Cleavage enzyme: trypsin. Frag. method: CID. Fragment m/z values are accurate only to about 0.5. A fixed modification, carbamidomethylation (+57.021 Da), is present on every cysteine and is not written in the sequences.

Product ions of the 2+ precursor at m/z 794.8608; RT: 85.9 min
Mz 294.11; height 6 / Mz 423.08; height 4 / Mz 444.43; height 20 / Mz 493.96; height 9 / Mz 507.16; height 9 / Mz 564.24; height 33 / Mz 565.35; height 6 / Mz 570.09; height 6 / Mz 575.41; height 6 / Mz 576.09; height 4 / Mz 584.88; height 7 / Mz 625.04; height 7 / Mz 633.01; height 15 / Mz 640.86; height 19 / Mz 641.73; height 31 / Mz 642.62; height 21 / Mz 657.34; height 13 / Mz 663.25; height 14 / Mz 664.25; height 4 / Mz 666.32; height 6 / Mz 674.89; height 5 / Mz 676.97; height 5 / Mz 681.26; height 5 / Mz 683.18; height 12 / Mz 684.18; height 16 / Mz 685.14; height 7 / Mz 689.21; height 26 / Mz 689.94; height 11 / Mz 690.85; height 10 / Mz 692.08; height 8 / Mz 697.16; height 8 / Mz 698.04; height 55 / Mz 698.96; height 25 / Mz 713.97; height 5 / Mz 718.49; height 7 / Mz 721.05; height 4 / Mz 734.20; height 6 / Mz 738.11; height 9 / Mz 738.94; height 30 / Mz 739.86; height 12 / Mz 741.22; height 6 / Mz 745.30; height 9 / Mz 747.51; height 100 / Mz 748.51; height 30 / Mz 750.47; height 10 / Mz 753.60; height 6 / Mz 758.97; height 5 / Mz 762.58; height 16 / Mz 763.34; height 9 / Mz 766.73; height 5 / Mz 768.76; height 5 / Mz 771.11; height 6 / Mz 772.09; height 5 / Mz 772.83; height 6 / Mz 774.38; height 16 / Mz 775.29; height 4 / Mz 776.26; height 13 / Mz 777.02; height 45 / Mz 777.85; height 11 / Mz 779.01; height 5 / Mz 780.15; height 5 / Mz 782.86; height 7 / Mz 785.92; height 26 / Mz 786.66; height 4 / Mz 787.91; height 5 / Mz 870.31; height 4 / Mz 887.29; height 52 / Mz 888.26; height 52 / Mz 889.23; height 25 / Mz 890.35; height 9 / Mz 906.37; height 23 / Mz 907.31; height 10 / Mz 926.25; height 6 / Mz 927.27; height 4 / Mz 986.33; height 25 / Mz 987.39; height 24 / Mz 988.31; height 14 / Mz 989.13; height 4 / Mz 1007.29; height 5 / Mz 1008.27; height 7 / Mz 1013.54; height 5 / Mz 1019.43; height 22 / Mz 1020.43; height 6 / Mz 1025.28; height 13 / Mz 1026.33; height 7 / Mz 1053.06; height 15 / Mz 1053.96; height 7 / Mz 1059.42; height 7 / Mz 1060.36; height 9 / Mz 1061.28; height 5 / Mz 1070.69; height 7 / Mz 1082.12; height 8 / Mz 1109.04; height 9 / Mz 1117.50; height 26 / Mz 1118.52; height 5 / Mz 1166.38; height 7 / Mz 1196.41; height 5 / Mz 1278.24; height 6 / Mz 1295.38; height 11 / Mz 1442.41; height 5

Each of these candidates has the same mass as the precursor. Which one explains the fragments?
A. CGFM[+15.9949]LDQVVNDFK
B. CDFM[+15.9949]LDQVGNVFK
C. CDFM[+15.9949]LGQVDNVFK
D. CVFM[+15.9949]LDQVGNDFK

B; CDFM[+15.9949]LDQVGNVFK.

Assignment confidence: almost certain
Annotation:
y2: 294.11
b3: 423.08
y4: 507.16
y5: 564.24
y5+i: 565.35
b4: 570.09
y11^2: 657.34
y6: 663.25
y6+i: 664.25
b5: 683.18
y7-17: 774.38
y7-17+i: 775.29
precursor-18^2: 785.92
y8: 906.37
y8+i: 907.31
b7: 926.25
b8-18: 1007.29
b8-17: 1008.27
y9: 1019.43
y9+i: 1020.43
b8: 1025.28
b8+i: 1026.33
y10: 1166.38
b10: 1196.41
b11: 1295.38
b12: 1442.41